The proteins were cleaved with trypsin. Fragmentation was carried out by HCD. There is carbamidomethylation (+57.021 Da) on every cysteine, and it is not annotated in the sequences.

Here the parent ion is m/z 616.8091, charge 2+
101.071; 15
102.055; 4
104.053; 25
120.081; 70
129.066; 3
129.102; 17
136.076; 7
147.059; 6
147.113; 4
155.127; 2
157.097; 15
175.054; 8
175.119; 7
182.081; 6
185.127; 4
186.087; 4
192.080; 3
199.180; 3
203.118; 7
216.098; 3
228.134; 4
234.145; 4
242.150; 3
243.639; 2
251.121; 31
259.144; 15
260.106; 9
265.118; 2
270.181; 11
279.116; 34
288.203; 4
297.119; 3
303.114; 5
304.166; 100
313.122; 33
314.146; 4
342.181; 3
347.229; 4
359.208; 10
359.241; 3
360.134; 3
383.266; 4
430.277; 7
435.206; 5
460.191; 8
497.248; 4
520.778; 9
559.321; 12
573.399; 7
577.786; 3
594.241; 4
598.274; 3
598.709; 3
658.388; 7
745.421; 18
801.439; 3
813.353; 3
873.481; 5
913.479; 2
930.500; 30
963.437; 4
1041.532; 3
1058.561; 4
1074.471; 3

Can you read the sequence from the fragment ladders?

The precursor, m/z 616.8091 with charge state 2+, has neutral mass 1231.604 Da.

We read the y series from the C-terminus, starting from water plus a proton (19.018):
y1 175.119: +156.101 = R
y2 288.203: +113.084 = L/I
y3 359.241: +71.038 = A
y4 430.277: +71.036 = A
y5 559.321: +129.044 = E
y6 658.388: +99.067 = V
y7 745.421: +87.033 = S
y8 873.481: +128.060 = Q
y9 930.500: +57.019 = G
y10 1058.561: +128.061 = Q
From the final y ion to the whole peptide (MH+): 174.05 = maybe S + S

b fragments, read from the N-terminus, starting with one proton (1.007):
b 175.054: +174.047 = maybe S + S
b 303.114: +128.060 = Q
b 360.134: +57.020 = G

Reading, N- to C-terminus: (174.047 Da)QGQSVEAALR (unresolved stretches are given as masses). Read L as L or I.

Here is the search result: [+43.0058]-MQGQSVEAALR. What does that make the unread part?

- [+43.0058]-M: calculated 174.046, observed 174.047
Peptide mass: 1231.598 Da (calculated).

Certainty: high, 99%
Ion assignments: Imm-Q (101.071); Imm-E (102.055); Imm-M (104.053); a(1) (147.059); b(1) (175.054); y(1) (175.119); y(2) (288.203); b(2) (303.114); int QGQ (314.146); y(3) (359.241); b(3) (360.134); y(4) (430.277); y(10)-H2O++ (520.778); y(5) (559.321); y(6) (658.388); y(7) (745.421); y(8) (873.481); y(9)-NH3 (913.479); y(9) (930.500); y(10)-NH3 (1041.532); y(10) (1058.561)